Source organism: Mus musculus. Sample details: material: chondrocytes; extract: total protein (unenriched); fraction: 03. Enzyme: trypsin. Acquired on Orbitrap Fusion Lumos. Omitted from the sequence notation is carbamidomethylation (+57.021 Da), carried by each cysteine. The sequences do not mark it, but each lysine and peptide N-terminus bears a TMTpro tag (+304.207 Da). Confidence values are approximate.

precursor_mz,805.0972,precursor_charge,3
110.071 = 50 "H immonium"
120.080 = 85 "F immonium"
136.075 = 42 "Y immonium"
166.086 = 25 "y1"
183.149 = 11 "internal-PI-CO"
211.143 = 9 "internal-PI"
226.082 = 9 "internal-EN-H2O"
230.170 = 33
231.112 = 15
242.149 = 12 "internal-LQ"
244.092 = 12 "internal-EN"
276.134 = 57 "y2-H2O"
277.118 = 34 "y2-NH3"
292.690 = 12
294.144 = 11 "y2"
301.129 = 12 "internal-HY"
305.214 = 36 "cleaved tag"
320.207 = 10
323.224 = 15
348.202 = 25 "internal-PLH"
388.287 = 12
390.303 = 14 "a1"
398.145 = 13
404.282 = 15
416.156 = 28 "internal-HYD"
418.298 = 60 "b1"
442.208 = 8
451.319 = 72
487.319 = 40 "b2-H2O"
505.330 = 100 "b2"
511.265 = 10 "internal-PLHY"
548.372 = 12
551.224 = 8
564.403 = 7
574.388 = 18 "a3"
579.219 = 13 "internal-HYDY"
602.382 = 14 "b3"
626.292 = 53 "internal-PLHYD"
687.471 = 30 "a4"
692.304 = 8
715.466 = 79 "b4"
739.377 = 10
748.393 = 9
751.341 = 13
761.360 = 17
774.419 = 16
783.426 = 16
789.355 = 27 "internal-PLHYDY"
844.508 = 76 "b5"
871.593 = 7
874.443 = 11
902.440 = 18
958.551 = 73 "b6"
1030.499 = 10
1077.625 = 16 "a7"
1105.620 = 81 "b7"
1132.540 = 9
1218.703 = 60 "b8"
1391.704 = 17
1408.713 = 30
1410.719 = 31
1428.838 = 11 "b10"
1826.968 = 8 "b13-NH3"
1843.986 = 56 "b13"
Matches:
#1 LSPIENFLPLHYDYLQF - confident
Modified residues: only the fixed ones
Chemical formula: C111[13C]7H170N22[15N]2O30
Calculated monoisotopic mass: 2412.2690 Da
Error: +0.3 ppm
Explained intensity: 74%
Backbone bonds with an ion: 12 of 16
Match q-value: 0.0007
Protein: Prolyl 3-hydroxylase 2 (P3h2, Q8CG71)
Taxon: Mus musculus
Precursor neutral mass: 2412.270 Da
Order not fixed by the main ion series: P9-L10, H11-D13, Y14-L15